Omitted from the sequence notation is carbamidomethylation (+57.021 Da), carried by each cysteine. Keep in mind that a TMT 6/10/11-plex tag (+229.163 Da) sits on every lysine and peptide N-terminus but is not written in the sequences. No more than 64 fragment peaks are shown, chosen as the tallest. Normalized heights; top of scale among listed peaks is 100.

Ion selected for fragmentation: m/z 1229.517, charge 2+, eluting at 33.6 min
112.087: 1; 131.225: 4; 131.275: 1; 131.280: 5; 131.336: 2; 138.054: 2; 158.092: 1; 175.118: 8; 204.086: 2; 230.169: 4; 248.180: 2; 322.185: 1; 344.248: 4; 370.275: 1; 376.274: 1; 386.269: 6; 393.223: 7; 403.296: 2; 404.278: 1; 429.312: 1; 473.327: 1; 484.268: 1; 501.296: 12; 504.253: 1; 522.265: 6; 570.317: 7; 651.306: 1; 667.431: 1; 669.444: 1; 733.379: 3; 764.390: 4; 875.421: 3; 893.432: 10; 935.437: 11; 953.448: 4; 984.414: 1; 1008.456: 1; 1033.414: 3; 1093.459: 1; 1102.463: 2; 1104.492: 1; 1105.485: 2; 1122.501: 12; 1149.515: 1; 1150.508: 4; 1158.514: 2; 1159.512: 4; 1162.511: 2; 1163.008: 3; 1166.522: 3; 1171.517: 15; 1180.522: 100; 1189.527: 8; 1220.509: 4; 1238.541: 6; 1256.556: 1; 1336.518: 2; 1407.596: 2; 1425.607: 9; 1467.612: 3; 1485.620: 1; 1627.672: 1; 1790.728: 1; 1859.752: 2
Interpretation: RDS(+79.97)YSDSTDNDELEEAFR, confident, 99%
Modified residues: phosphorylation on S3; Formula: C95[13C]4H150N26[15N]O44P; Protein: Tyrosine-protein phosphatase non-receptor type 13 isoform X1 (ptpn13, A0AB32T9N8)
Peak identities: 112.087 [imm R-NH3], 158.092 [y1-NH3], 175.118 [y1], 230.169 [tag ion], 322.185 [y2], 386.269 [b1], 393.223 [y3], 484.268 [b2-NH3], 501.296 [b2], 504.253 [y4-H2O], 522.265 [y4], 570.317 [b3-H3PO4], 651.306 [y5], 733.379 [b4-H3PO4], 764.390 [y6], 875.421 [y7-H2O], 893.432 [y7], 935.437 [b6-H3PO4], 984.414 [b15-H3PO4^2], 1008.456 [y8], 1033.414 [b6], 1093.459 [b17-H3PO4^2], 1104.492 [y9-H2O], 1122.501 [y9], 1180.522 [precursor-H3PO4^2], 1220.509 [precursor-H2O^2], 1238.541 [b9-H3PO4], 1336.518 [b9], 1407.596 [y12-H2O], 1425.607 [y12], 1467.612 [b11-H3PO4], 1627.672 [y14], 1790.728 [y15], 1859.752 [y16-H3PO4]

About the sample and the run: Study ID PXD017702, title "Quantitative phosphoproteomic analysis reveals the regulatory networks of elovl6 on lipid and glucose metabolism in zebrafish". The sample comes from Danio rerio. The sample: material: liver; extract: IMAC phosphopeptide enrichment; tmt mix: wild type and elovl6 knockout livers. The digesting enzyme was trypsin. Run on Q Exactive Plus, fragmented with HCD.